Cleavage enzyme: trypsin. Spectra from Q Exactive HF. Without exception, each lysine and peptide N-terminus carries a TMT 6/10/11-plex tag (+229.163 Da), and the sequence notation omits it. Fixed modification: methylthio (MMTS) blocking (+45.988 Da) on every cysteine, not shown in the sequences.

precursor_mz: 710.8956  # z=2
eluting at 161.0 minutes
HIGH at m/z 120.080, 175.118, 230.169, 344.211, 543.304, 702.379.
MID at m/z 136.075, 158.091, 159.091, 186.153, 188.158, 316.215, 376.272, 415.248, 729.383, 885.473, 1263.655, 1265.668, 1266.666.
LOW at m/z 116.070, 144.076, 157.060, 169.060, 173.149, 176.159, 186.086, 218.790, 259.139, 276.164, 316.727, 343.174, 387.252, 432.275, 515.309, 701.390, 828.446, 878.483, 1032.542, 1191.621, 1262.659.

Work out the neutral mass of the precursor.
Applying (m/z − 1.00728) × 2 yields 1419.777 Da.

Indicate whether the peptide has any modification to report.
The answer is no.

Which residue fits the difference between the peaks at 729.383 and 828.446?
For a gap of 99.063, the match is valine (V), with residue mass 99.068.

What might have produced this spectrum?
NAQWVGFITR
Est. probability: 99%
Other contenders: n/a

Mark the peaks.
y1	175.118
y2	276.164
y7	878.483
b1	344.211
b2	415.248
b3	543.304
b4	729.383
b5	828.446
b6	885.473
b7	1032.542
y1-NH3	158.091
y2-NH3	259.139
a1	316.215
a2	387.252
a3	515.309
a4	701.390
precursor-NH3(2+)	702.379
internal WVG	343.174
F immonium	120.080
W immonium	159.091
intact tag	230.169

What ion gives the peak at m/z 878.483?
What appears at m/z 878.483 is y7, namely the last 7 residues (WVGFITR), charge 1+.

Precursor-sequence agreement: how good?
That is an error of -4.2 ppm, since the calculated m/z is 710.8986.

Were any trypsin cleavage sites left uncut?
It has none.